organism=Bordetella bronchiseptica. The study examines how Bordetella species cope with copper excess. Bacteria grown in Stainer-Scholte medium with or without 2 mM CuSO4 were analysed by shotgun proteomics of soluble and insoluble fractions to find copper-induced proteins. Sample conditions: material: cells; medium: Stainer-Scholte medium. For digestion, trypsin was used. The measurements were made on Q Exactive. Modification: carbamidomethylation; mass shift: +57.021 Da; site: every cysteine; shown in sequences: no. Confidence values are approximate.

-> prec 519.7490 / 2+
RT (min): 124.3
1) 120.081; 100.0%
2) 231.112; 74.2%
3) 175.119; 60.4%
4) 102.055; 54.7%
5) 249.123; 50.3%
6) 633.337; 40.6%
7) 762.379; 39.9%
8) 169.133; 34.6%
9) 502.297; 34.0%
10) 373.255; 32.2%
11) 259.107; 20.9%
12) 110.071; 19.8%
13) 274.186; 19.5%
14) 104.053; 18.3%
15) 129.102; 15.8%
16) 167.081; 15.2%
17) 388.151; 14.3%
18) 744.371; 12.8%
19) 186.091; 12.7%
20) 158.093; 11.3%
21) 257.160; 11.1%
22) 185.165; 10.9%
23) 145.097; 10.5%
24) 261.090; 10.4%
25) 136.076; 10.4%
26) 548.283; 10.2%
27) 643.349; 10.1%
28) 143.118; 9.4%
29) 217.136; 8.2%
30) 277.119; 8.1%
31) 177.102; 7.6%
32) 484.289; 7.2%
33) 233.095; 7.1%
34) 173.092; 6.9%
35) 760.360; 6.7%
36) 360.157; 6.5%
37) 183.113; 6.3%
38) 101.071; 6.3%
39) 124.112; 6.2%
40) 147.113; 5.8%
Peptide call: EFEMEVVR [99%]
Mods: none | Monoisotopic mass: 1037.4852 Da | Error: -1.7 ppm | Matched intensity: 66% | Backbone bonds with an ion: 6 of 7 | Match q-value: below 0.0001 | From protein: Carbamoyl phosphate synthase large chain (carB, A0ABR4R870) | Position in protein: 222-229 | Species: Bordetella bronchiseptica | Precursor neutral mass: 1037.483 Da | Residues the ladder does not order: E1-F2
Fragment annotation:
- a_1+, 102.06
- imm(M), 104.05
- imm(F), 120.08
- y_1-NH3+, 158.09
- y_1+, 175.12
- internal EM-CO, 233.10
- a_2+, 249.12
- y_2-NH3+, 257.16
- b_2-H2O+, 259.11
- internal EM, 261.09
- y_2+, 274.19
- b_2+, 277.12
- internal MEV, 360.16
- y_3+, 373.26
- b_3-H2O+, 388.15
- y_4-H2O+, 484.29
- y_4+, 502.30
- y_5+, 633.34
- y_6-H2O+, 744.37
- y_6+, 762.38